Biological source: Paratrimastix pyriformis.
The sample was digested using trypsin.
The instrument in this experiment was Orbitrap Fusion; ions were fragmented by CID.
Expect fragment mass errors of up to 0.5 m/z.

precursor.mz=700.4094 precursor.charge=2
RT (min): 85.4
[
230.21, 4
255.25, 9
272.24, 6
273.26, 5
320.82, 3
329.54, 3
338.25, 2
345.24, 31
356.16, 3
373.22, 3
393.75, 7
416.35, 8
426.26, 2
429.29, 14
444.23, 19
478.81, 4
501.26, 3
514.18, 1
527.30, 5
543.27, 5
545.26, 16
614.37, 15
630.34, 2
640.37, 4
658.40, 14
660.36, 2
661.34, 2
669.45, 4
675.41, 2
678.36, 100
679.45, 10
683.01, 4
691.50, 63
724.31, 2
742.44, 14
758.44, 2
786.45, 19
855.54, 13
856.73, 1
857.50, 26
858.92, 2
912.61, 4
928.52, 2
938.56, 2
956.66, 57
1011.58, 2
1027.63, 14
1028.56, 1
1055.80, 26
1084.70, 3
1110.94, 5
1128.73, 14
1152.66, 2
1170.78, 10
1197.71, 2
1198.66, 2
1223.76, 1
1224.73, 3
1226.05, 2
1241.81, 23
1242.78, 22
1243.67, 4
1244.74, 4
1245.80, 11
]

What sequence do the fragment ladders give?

The uncharged mass of the precursor at m/z 700.4094 (2+) is 1398.804 Da.

y series, reading in from the C-terminus, initial value water plus a proton (19.018):
y2 272.24: +253.22 = a gap that fits P + R (order open)
y3 373.22: +100.98 = T
y5 543.27: +170.05 = a gap that fits A + V, or G + L/I (order open)
y6 614.37: +71.10 = A
y7 742.44: +128.07 = Q
y8 855.54: +113.10 = L/I
y9 956.66: +101.12 = T
y10 1055.80: +99.14 = V
How far from the last y ion to MH+? 344.01 = D with the terminal +229.16

b ladder as read from the N-terminus, with a proton (1.007) as the base:
b1 345.24: +344.23 = D with the terminal +229.16
b3 545.26: +200.02 = a gap that fits A + E, or L/I + S, or T + V (order open)
b4 658.40: +113.14 = L/I
b5 786.45: +128.05 = Q
b6 857.50: +71.05 = A
b8 1027.63: +170.13 = a gap that fits A + V, or G + L/I (order open)
b9 1128.73: +101.10 = T
From: last b ion; to: whole peptide (MH+ - H2O); difference: 253.07 = a gap that fits P + R (order open)

These steps get as far as (+229.16)-DVTLQA<170.13>T<253.22>, leaving the gaps open. I and L are not distinguished.

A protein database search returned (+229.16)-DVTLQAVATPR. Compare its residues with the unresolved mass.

VA weighs 170.106, for the gap of 170.13.
PR weighs 253.154, for the gap of 253.22.
Its calculated mass is 1398.803 Da, and the precursor gives 1398.804.

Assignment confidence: almost certain, 99%
Matched peaks: 255.25 (y2-NH3); 272.24 (y2); 345.24 (b1); 356.16 (y3-NH3); 373.22 (y3); 416.35 (a2); 444.23 (y4 or b2); 478.81 (y9(2+)); 527.30 (b3-H2O); 543.27 (y5); 545.26 (b3); 614.37 (y6); 630.34 (a4); 640.37 (b4-H2O); 658.40 (b4); 691.50 (prec-H2O(2+)); 742.44 (y7); 786.45 (b5); 855.54 (y8); 856.73 (y8 13C); 857.50 (b6); 956.66 (y9); 1027.63 (b8); 1028.56 (b8 13C); 1055.80 (y10); 1128.73 (b9)